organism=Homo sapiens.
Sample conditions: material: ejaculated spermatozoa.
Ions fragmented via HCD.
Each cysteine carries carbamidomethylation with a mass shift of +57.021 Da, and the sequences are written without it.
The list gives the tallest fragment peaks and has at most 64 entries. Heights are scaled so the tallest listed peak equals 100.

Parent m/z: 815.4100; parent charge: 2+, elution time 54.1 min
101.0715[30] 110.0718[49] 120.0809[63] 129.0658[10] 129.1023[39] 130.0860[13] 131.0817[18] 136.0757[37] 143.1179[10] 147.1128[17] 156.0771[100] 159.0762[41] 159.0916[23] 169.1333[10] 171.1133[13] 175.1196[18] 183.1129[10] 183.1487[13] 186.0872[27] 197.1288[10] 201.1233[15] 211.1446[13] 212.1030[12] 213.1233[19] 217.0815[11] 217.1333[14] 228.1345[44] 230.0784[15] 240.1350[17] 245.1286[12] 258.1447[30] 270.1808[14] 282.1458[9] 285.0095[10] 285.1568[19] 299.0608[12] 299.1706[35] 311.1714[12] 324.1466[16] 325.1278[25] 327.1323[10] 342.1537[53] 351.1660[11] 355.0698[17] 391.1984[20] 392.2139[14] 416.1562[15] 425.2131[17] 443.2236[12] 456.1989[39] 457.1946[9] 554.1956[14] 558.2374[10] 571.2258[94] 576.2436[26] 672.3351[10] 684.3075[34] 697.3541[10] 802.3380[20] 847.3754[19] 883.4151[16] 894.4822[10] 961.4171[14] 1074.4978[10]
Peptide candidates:
1) SAVQGLLNYIN[+0.9840]NWH	0.75
2) SAVQGLLNYINN[+0.9840]WH	0.15
The fragments leave the site open.
Source protein: Izumo sperm-egg fusion protein 4 (IZUMO4, Q1ZYL8)
Residues: 165-178
Observed mass: 1628.805 Da
Annotated peaks, assuming the first: y1 = 156.08; y2 = 342.15; y3 = 456.20; y4 = 571.23; y5 = 684.31; y6 = 847.38; y7 = 961.42; y8 = 1074.50; b2 = 159.08; b3 = 258.14; b5 = 443.22; y2-H2O = 324.15; y4-NH3 = 554.20; b3-H2O = 240.14; b5-H2O = 425.21; a2 = 131.08; internal AV-CO = 143.12; internal AV = 171.11; internal QG = 186.09; internal VQ = 228.13; internal N[+0.9840]N = 230.08; internal VQG = 285.16; internal AVQ = 299.17; internal LNY = 391.20; internal N[+0.9840]NW = 416.16; immonium Q = 101.07; immonium H = 110.07; immonium Y = 136.08; immonium W = 159.09